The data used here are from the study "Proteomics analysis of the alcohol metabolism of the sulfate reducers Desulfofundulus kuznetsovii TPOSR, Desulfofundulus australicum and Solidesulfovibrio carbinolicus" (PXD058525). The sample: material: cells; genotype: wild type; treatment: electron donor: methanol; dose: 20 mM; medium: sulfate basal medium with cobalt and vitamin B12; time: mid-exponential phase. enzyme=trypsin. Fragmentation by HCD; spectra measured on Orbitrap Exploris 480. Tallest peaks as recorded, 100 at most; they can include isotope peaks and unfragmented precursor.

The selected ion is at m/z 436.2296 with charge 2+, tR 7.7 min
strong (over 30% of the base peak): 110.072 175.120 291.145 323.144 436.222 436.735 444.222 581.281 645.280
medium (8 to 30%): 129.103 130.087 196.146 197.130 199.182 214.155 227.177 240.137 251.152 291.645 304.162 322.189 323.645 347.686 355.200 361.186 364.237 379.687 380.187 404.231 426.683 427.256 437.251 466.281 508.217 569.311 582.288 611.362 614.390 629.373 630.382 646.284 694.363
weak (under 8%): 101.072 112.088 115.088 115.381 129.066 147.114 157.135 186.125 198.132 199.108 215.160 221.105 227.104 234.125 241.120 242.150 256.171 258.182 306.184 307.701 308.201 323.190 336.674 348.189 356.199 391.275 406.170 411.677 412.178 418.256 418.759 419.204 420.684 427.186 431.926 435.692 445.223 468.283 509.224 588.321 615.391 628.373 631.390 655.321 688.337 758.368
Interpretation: ILHM(+15.99)ADR
Chance of being right: 98%
Chemical formula: C36H62N12O11S
Share of listed intensity explained: 52%
Backbone bonds with an ion: 5 of 6
Precursor neutral mass: 870.445 Da
Residues the ladder does not order: A5-D6
Assignments: imm H (110.072); imm R-NH3 (112.088); y1 (175.120); a2 (199.182); b2 (227.177); y5-CH4SO²⁺ (291.145); y5-CH4SO²⁺ isotope (291.645); y5²⁺ (323.144); y5²⁺ isotope (323.645); y6-CH4SO²⁺ (347.686); y6-CH4SO²⁺ isotope (348.189); y3 (361.186); b3 (364.237); y6²⁺ (379.687); y6²⁺ isotope (380.187); precursor-CH4SO²⁺ (404.231); y4-CH4SO (444.222); y4-CH4SO isotope (445.223); y4 (508.217); y4 isotope (509.224); y5-CH4SO (581.281); y5-CH4SO isotope (582.288); y5 (645.280); y5 isotope (646.284); y6-CH4SO (694.363); y6 (758.368)